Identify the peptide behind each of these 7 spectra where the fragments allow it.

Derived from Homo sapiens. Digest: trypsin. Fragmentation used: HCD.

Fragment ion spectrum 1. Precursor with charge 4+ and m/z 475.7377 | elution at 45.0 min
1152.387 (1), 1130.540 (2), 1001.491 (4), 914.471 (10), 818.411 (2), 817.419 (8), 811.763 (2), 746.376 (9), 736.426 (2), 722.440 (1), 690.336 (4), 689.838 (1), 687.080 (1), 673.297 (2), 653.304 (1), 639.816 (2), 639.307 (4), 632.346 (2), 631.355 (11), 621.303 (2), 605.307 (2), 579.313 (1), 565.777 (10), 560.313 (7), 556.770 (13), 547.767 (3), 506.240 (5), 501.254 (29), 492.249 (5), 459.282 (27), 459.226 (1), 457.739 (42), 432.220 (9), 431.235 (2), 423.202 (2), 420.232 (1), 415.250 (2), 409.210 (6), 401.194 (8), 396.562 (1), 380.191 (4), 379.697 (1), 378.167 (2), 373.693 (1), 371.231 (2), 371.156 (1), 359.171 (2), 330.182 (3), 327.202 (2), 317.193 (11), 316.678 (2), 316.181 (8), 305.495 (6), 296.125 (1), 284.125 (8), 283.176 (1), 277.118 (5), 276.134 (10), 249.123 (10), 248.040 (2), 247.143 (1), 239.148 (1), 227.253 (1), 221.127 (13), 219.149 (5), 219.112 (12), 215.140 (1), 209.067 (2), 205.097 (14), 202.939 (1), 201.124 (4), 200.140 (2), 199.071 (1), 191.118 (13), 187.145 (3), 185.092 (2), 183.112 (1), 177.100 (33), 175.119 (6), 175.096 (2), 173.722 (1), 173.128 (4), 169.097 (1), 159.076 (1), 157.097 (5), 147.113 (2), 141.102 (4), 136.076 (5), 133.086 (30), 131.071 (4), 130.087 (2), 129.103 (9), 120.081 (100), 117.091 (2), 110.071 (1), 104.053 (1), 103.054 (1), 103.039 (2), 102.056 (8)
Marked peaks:
m/z 175.119: y1 +R
m/z 317.193: y3 +AA
m/z 432.220: y4 +D
m/z 560.313: y5 +K
m/z 631.355: y6 +A
m/z 316.181: y6++
m/z 746.376: y7 +D
m/z 373.693: y7++
m/z 817.419: y8 +A
m/z 409.210: y8++
m/z 914.471: y9 +P
m/z 457.739: y9++
m/z 305.495: y9+++
m/z 1001.491: y10 +S
m/z 501.254: y10++
m/z 1130.540: y11 +E
m/z 565.777: y11++
m/z 639.307: y12++ +F
m/z 689.838: y13++ +T
m/z 205.097: b2 +GF
m/z 276.134: b3 +A
m/z 423.202: b4 +F
m/z 492.249: y10-H2O++
m/z 556.770: y11-H2O++
m/z 605.307: b6-H2O
m/z 177.100: a2
m/z 141.102: int. PA-CO
m/z 157.097: int. SP-CO
m/z 169.097: int. PA
m/z 173.128: int. VT-CO
m/z 183.112: int. VT-H2O
m/z 185.092: int. SP
m/z 191.118: int. FA-CO
m/z 200.140: int. AK
m/z 201.124: int. VT
m/z 219.112: int. FA
m/z 219.149: int. FV-CO
m/z 221.127: int. TF-CO
m/z 247.143: int. FV
m/z 249.123: int. TF
m/z 277.118: int. FE
m/z 284.125: int. PAD
m/z 371.156: int. SPAD
m/z 378.167: int. TFE
m/z 102.056: imm(E)
m/z 120.081: imm(F)
Ranked matches:
1. GFAFVTFESPADAKDAAR [0.99]
Mods: none
Elemental formula: C86H126N22O27
Precursor mass error: +2.8 ppm

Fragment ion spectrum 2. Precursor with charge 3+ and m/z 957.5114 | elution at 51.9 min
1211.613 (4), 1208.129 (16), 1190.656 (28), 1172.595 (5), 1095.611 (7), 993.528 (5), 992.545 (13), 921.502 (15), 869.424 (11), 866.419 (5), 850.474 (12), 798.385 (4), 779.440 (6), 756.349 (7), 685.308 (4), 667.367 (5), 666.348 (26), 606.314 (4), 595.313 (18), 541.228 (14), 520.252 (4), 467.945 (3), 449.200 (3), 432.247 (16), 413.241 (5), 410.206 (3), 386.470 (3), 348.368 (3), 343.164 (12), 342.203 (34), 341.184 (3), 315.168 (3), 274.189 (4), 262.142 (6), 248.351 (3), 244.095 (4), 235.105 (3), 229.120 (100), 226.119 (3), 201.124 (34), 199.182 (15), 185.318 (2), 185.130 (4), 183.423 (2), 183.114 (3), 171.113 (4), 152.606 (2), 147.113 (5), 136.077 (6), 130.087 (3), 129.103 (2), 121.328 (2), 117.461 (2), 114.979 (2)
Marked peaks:
m/z 147.113: y1 +K
m/z 262.142: y2 +D
m/z 432.247: y4 +GL
m/z 595.313: y5 +Y
m/z 666.348: y6 +A
m/z 779.440: y7 +L
m/z 850.474: y8 +A
m/z 921.502: y9 +A
m/z 992.545: y10 +A
m/z 1190.656: y12 +PT
m/z 244.095: b3 +DAG
m/z 129.103: y1-H2O
m/z 130.087: y1-NH3
m/z 315.168: int. TAAA
m/z 341.184: int. PTAA
m/z 136.077: imm(Y)
Ranked matches:
1. DAGQISGLNVLRVIN(deam)EPTAAALAYGLDK [0.30]
2. DAGQISGLN(deam)VLRVINEPTAAALAYGLDK [0.25]
3. DAGQ(deam)ISGLNVLRVINEPTAAALAYGLDK [0.20]
4. DAGQISGLNVLRVINEPTAAALAYGLDK as its M+1 isotope [0.15]
From protein: Stress-70 protein, mitochondrial (HSPA9, P38646)
Protein's organism: Homo sapiens

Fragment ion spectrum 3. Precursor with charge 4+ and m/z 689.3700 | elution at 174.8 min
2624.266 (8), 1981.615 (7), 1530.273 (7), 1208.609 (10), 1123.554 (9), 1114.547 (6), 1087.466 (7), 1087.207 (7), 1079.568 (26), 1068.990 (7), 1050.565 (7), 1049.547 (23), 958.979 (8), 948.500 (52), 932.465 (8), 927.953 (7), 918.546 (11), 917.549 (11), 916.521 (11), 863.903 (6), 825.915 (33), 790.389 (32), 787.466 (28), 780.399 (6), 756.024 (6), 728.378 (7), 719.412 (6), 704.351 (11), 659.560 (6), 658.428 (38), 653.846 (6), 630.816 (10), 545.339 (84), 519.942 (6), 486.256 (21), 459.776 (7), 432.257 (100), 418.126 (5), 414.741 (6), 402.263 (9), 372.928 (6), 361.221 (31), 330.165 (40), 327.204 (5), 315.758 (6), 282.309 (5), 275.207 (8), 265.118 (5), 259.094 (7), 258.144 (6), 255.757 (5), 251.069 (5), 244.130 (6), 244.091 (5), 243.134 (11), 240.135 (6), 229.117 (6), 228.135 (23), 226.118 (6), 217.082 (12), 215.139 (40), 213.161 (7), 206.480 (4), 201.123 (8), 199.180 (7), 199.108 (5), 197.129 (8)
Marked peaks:
m/z 361.221: y3 +SVR
m/z 432.257: y4 +A
m/z 545.339: y5 +L
m/z 658.428: y6 +L
m/z 787.466: y7 +E
m/z 916.521: y8 +E
m/z 1079.568: y9 +Y
m/z 1208.609: y10 +E
m/z 243.134: b2 +LE
m/z 486.256: b4 +KD
m/z 215.139: a2
m/z 201.123: int. LS
m/z 217.082: int. DT
m/z 229.117: int. DL
m/z 240.135: int. EK-H2O
m/z 244.130: int. KD
m/z 258.144: int. EK
m/z 259.094: int. EE
Ranked matches:
1. LEKDLSFKDTQLKEYEELLASVR [0.90]
Mods: none
Elemental formula: C123H200N30O41
Precursor mass error: +0.8 ppm
From protein: Protein POF1B (POF1B, Q8WVV4)
Protein's organism: Homo sapiens

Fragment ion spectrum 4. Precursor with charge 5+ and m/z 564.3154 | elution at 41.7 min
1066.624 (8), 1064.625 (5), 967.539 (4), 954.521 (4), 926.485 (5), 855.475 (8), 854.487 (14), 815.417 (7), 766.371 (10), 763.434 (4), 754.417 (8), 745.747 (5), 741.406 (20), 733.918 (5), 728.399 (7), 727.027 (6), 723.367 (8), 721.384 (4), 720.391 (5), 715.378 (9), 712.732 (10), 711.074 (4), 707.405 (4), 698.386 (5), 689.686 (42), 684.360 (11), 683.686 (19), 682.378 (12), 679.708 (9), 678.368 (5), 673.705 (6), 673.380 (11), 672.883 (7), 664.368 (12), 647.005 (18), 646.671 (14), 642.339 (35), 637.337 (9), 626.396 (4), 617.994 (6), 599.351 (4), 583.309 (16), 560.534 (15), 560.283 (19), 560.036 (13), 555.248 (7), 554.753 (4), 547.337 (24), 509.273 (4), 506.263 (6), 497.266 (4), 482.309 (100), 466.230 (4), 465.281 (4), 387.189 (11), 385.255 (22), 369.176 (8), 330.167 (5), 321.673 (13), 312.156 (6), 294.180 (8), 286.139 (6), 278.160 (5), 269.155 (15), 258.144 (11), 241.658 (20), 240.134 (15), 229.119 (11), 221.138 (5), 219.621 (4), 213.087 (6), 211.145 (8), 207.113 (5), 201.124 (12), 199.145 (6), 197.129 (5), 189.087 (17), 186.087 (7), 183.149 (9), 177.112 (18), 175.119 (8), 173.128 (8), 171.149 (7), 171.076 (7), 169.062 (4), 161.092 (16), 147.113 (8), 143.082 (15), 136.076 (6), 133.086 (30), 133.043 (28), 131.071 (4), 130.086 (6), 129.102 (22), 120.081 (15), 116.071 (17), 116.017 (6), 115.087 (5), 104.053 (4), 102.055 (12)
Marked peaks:
m/z 175.119: y1 +R
m/z 385.255: y3 +PL
m/z 482.309: y4 +P
m/z 241.658: y4++
m/z 642.339: y5 +C(cam)
m/z 321.673: y5++
m/z 741.406: y6 +V
m/z 854.487: y7 +L
m/z 1064.625: y9 +PI
m/z 679.708: y17+++
m/z 712.732: y18+++ +V
m/z 745.747: y19+++ +V
m/z 258.144: b2 +EK
m/z 387.189: b3 +E
m/z 583.309: b5 +PV
m/z 682.378: b6 +V
m/z 465.281: y4-NH3
m/z 240.134: b2-H2O
m/z 369.176: b3-H2O
m/z 466.230: b4-H2O
m/z 664.368: b6-H2O
m/z 763.434: b7-H2O
m/z 497.266: b9-H2O++
m/z 102.055: a1
m/z 312.156: int. VET-H2O
m/z 330.167: int. VET
m/z 133.043: imm(C(cam))
Ranked matches:
1. EKEPVVVETVEEKKEPILVC(cam)PPLR [0.99]
Mods: carbamidomethylation on C20
Elemental formula: C126H213N31O39S
Precursor mass error: +1.7 ppm
From protein: Large ribosomal subunit protein mL50 (MRPL50, Q8N5N7)
Protein's organism: Homo sapiens

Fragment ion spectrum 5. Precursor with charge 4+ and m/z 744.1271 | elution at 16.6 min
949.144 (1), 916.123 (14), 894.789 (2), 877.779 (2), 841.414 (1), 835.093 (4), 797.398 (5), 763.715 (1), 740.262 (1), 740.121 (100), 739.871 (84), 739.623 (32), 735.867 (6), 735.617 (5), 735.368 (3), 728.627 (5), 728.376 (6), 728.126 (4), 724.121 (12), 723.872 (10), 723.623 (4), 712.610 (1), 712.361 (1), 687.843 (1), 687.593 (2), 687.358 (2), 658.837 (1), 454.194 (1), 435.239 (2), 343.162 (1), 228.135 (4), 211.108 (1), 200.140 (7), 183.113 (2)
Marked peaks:
m/z 435.239: y3 +IM(ox)R
m/z 687.358: y17+++
m/z 763.715: y19+++ +ND
m/z 797.398: y20+++ +T
m/z 835.093: y21+++ +L
m/z 877.779: y22+++ +Q
m/z 916.123: y23+++ +D
m/z 949.144: y24+++ +V
m/z 228.135: b2 +QV
m/z 343.162: b3 +D
m/z 211.108: b2-NH3
m/z 454.194: b4-NH3
m/z 200.140: a2
m/z 728.126: parent-CH4SO++++
m/z 739.623: parent-H2O++++
m/z 739.871: parent-NH3++++
m/z 728.376: parent-CH4SO++++ iso1
m/z 728.627: parent-CH4SO++++ iso2
m/z 740.121: parent-NH3++++ iso1
Ranked matches:
1. QVDQLTNDKARVEVERDNLAEDIM(ox)R [0.90]
Mods: oxidation on M24
Elemental formula: C121H205N39O46S
Precursor mass error: +5.8 ppm
From protein: Vimentin (VIM, P08670)
Protein's organism: Homo sapiens

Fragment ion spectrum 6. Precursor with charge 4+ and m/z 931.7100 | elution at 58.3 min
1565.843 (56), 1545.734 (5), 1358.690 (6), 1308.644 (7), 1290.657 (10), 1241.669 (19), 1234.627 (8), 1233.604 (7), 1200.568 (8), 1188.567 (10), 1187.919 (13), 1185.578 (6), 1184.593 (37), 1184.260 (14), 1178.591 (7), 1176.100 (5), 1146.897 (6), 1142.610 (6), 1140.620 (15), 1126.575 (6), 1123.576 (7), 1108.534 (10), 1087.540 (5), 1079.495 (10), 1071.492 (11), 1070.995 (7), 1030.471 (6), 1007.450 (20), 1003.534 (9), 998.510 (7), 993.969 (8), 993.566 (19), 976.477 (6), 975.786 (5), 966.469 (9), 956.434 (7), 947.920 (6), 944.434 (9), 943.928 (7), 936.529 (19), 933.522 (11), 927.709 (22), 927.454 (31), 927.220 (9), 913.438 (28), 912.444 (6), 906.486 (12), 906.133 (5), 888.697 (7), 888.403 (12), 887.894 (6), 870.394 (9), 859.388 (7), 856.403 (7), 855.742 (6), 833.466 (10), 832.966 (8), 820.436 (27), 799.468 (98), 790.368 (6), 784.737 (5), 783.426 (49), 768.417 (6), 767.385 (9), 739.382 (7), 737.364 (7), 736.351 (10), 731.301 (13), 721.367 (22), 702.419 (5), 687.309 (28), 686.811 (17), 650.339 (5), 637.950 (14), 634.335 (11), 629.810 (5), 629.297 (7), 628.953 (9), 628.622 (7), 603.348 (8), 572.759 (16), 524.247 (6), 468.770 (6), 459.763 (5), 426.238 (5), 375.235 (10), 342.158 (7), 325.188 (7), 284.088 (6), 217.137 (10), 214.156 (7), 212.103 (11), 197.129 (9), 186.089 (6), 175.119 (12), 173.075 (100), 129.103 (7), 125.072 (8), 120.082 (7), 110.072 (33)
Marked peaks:
m/z 175.119: y1 +R
m/z 375.235: y3 +SL
m/z 603.348: y5 +VE
m/z 702.419: y6 +V
m/z 799.468: y7 +P
m/z 936.529: y8 +H
m/z 468.770: y8++
m/z 993.566: y9 +G
m/z 1140.620: y10 +F
m/z 1241.669: y11 +T
m/z 1565.843: y14 +PNI
m/z 783.426: y14++
m/z 832.966: y15++ +V
m/z 906.486: y16++ +F
m/z 1003.534: y18++ +GH
m/z 1126.575: y20++ +MD
m/z 1176.100: y21++ +V
m/z 1233.604: y22++ +D
m/z 1358.690: y24++ +HL
m/z 906.133: y24+++
m/z 1184.260: y32+++
m/z 687.309: b12++
m/z 975.786: b26+++
m/z 459.763: y8-H2O++
m/z 1123.576: y10-NH3
m/z 947.920: b17-H2O++
m/z 1070.995: b19-H2O++
m/z 927.220: parent-H2O++++
m/z 927.454: parent-NH3++++
m/z 197.129: int. VP
m/z 212.103: int. PN
m/z 325.188: int. PNI
m/z 342.158: int. GHF
m/z 426.238: int. PNIT
m/z 110.072: imm(H)
m/z 120.082: imm(F)
m/z 833.466: y15++ iso1
m/z 927.709: parent-NH3++++ iso1
m/z 1071.492: b19-H2O++ iso1
m/z 1184.593: y32+++ iso1
Ranked matches:
1. (ac)-MLDSGADYLHLDVMDGHFVPNITFGHPVVESLR [0.90]
Mods: acetylation on the N-terminus
Elemental formula: C167H251N43O50S2
Precursor mass error: +6.6 ppm

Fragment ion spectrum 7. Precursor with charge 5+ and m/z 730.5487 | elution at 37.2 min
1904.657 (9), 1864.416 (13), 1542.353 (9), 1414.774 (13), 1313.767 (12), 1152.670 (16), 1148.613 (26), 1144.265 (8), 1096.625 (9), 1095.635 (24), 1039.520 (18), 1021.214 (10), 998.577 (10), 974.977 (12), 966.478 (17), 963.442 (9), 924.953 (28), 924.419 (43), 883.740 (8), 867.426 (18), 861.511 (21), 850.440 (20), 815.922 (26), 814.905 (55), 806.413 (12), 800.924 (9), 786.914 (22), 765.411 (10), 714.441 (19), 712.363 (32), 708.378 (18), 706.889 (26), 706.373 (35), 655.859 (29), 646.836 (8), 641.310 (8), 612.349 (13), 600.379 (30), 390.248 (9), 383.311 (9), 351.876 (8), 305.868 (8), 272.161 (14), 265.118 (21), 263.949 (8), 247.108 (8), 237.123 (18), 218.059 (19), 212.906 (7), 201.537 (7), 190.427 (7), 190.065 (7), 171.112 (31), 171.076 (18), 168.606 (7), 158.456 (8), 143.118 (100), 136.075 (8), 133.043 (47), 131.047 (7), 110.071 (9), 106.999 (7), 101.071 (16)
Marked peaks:
m/z 390.248: y3 +SRK
m/z 600.379: y5 +PL
m/z 655.859: y12++
m/z 706.373: y13++ +T
m/z 814.905: y15++ +GC(cam)
m/z 171.112: b2 +GL
m/z 272.161: b3 +T
m/z 708.378: b7
m/z 924.419: b17++
m/z 646.836: y12-H2O++
m/z 143.118: a2
m/z 110.071: imm(H)
m/z 133.043: imm(C(cam))
Ranked matches:
1. GLTEGLHGFHVHEFGDNTAGC(cam)TSAGPHFNPLSRK as its M+1 isotope [0.80]
2. GLTEGLHGFHVHEFGDN(deam)TAGC(cam)TSAGPHFNPLSRK [0.10]
Deamidation and a 13C precursor both add about 1 Da.
From protein: Superoxide dismutase [Cu-Zn] (SOD1, P00441)
Protein's organism: Homo sapiens